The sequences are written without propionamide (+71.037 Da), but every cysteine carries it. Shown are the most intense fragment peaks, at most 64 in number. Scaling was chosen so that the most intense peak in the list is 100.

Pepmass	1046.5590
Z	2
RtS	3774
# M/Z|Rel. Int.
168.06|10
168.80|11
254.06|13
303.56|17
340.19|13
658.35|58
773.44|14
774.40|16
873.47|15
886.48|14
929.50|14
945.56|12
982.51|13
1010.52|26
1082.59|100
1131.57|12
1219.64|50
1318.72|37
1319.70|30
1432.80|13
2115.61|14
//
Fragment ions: 658.35 [y6]; 1082.59 [y10]; 1219.64 [y11]; 1318.72 [y12]; 929.50 [y17 2+]; 774.40 [b7]; 873.47 [b8]; 1010.52 [b9]; 340.19 [PEL internal]
Candidate: AYSPELIVHPVLDSPEAVR - strong
Modified residues: none | Chemical formula: C95H150N24O29 | Monoisotopic mass: 2091.1001 Da | Intensity explained: 66% | Cleavages seen: 5 of 18 | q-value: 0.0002 | Protein match: ATP-dependent (S)-NAD(P)H-hydrate dehydratase (NAXD, E1BNQ4) | Residues: 100-118 | Protein's organism: Bos taurus | Neutral mass: 2091.103 Da | Residues the ladder does not order: A1-Y2, S3-I7, P10-D13, S14-R19

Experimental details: The sample material stems from Bos taurus. Experimental condition: strain: German Holstein; material: kidney cortex and medulla; medium: total mixed ration, 15% crude protein. The peptides result from digestion with trypsin. Spectra from Q Exactive HF.